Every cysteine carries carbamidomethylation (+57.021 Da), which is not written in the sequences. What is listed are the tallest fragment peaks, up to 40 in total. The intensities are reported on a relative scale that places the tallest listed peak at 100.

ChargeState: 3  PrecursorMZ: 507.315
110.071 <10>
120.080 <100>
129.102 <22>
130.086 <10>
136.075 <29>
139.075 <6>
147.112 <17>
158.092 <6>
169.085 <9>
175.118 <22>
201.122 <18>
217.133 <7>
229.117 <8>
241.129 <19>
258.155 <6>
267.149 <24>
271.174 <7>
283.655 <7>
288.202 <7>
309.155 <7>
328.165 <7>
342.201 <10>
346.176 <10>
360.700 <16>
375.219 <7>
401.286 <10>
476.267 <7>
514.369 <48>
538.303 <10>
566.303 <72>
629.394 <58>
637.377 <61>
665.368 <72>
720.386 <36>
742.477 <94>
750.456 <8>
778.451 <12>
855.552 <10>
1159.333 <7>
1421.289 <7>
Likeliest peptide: TRPPNVILDLILR (prob. 99%)
PTMs: none
Theoretical neutral mass: 1518.9246 Da
Matched intensity: 62%
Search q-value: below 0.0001
Species: Mytilus edulis
Observed mass: 1518.923 Da
Peak assignments:
ion	m/z
y1-NH3	158.092
y1	175.118
int LD-CO	201.122
int LD	229.117
b2-NH3	241.129
b2	258.155
y2-NH3	271.174
b5++	283.655
y2	288.202
int PPN	309.155
int ILD	342.201
y3	401.286
y4	514.369
b5	566.303
y5	629.394
a6	637.377
b6	665.368
y6	742.477
a7	750.456
b7	778.451
y7	855.552

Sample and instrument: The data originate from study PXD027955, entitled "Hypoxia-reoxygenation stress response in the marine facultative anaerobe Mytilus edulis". Taxon: Mytilus edulis. The study tests how isolated mitochondria of the blue mussel respond to acute hypoxia-reoxygenation stress (10 min anoxia then 15 min reoxygenation) compared with normoxic controls. Enriched mitochondrial phosphoproteins were analysed by label-free LC-MS/MS in five biological replicates per condition. Sample details: material: digestive gland mitochondria; extract: phosphoprotein enrichment; treatment: hypoxia-reoxygenation (10 min anoxia, 15 min reoxygenation). Proteolytic enzyme: trypsin. The measurements were made on Q Exactive.